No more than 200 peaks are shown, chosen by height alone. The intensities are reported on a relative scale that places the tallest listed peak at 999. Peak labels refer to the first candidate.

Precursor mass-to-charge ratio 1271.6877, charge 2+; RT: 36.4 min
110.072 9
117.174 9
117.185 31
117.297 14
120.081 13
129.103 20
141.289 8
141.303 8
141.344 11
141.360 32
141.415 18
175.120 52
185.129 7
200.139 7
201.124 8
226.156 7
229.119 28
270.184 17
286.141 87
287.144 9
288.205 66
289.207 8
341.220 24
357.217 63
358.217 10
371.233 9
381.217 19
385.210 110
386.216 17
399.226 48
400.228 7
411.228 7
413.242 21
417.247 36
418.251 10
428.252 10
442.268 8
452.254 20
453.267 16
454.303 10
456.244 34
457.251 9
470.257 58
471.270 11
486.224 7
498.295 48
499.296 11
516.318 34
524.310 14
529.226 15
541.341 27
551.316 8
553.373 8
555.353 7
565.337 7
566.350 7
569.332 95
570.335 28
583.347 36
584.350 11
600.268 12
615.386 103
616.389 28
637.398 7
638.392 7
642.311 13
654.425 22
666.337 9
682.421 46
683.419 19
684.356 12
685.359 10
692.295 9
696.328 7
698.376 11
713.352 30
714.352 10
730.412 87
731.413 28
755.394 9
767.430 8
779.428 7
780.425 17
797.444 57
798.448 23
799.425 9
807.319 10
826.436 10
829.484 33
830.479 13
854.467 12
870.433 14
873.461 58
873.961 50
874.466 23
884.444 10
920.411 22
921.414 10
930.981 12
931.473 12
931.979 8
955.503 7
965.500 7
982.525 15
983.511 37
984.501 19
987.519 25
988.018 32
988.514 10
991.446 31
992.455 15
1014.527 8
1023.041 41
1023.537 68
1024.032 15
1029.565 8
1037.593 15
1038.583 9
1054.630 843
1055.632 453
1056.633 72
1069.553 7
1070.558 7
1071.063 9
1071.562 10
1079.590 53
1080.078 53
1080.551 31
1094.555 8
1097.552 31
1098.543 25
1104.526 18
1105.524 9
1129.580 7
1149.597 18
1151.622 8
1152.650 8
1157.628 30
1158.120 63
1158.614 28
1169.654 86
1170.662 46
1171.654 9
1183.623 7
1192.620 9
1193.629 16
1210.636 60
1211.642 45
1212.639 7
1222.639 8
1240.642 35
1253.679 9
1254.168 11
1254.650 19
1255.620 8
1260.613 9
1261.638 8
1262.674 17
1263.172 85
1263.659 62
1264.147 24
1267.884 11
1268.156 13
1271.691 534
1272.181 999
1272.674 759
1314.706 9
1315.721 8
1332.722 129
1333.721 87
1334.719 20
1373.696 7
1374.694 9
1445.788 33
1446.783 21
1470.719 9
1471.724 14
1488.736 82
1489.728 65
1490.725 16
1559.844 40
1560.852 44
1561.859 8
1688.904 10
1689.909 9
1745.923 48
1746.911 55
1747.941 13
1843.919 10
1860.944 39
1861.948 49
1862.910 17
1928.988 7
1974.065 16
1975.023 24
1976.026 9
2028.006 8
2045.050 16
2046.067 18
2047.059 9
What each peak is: 175.120 is y1, 288.205 is y2, 417.247 is y3, 516.318 is y4, 615.386 is y5, 730.412 is y6, 829.484 is y7, 1054.630 is y9, 1169.654 is y10, 1332.722 is y11, 1559.844 is y13, 780.425 is y13^2, 1688.904 is y14, 1745.923 is y15, 873.461 is y15^2, 1860.944 is y16, 930.981 is y16^2, 987.519 is y17^2, 2045.050 is y18, 1023.041 is y18^2, 1157.628 is y21^2, 229.119 is b2, 286.141 is b3, 385.210 is b4, 498.295 is b5, 569.332 is b6, 682.421 is b7, 797.444 is b8, 854.467 is b9, 983.511 is b10, 1097.552 is b11, 1210.636 is b12, 1373.696 is b13, 1488.736 is b14, 1314.706 is y11-H2O, 1843.919 is y16-NH3, 1014.527 is y18-NH3^2, 551.316 is b6-H2O, 779.428 is b8-H2O, 965.500 is b10-H2O, 1192.620 is b12-H2O, 1470.719 is b14-H2O, 201.124 is a2, 357.217 is a4, 654.425 is a7, 1069.553 is a11, 1262.674 is parent-H2O^2, 1263.172 is parent-NH3^2, 185.129 is internal IA, 226.156 is internal PK, 270.184 is internal GVI, 341.220 is internal GVIA, 399.226 is internal EGVI, 413.242 is internal IALD, 442.268 is internal KVDV, 638.392 is internal PKVDVV, 287.144 is b3 isotope, 289.207 is y2 isotope, 358.217 is a4 isotope, 386.216 is b4 isotope, 400.228 is internal EGVI isotope, 418.251 is y3 isotope, 499.296 is b5 isotope, 570.335 is b6 isotope, 616.389 is y5 isotope, 683.419 is b7 isotope, 731.413 is y6 isotope, 798.448 is b8 isotope, 830.479 is y7 isotope, 873.961 is y15^2 isotope, 874.466 is y15^2 2nd isotope, 988.018 is y17^2 isotope, 988.514 is y17^2 2nd isotope, 1023.537 is y18^2 isotope, 1024.032 is y18^2 2nd isotope, 1055.632 is y9 isotope, 1056.633 is y9 2nd isotope, 1070.558 is a11 isotope, 1158.120 is y21^2 isotope, 1158.614 is y21^2 2nd isotope, 1170.662 is y10 isotope, 1211.642 is b12 isotope, 1212.639 is b12 2nd isotope, 1315.721 is y11-H2O isotope, 1333.721 is y11 isotope, 1334.719 is y11 2nd isotope, 1374.694 is b13 isotope, 1471.724 is b14-H2O isotope, 1489.728 is b14 isotope, 1490.725 is b14 2nd isotope, 1560.852 is y13 isotope, 1561.859 is y13 2nd isotope, 1689.909 is y14 isotope, 1746.911 is y15 isotope, 1861.948 is y16 isotope, 2046.067 is y18 isotope, 2047.059 is y18 2nd isotope
Sequence: VEGVIALDGENIYDPKVDVVELR
Chance of being right: 99%
Modified residues: none
Calculated mass: 2541.3326 Da
Backbone bonds with an ion: 20 of 22
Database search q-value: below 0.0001
From protein: Phosphate import ATP-binding protein PstB (pstB, Q72D46)
Protein positions: 66-88
Species: Nitratidesulfovibrio vulgaris
Measured neutral mass: 2541.361 Da
Order not shown by the fragments: V1-E2, P15-K16

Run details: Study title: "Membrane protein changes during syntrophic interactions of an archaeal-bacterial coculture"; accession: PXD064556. The study covers Nitratidesulfovibrio vulgaris str. Hildenborough and Methanococcus maripaludis S2. Recorded for this sample: material: whole cells; medium: CCMA medium, anaerobic, 37 °C; time: stationary phase. Protease for the digest: trypsin. The peptide ions were fragmented by HCD; the mass spectrometer was Orbitrap Exploris 480.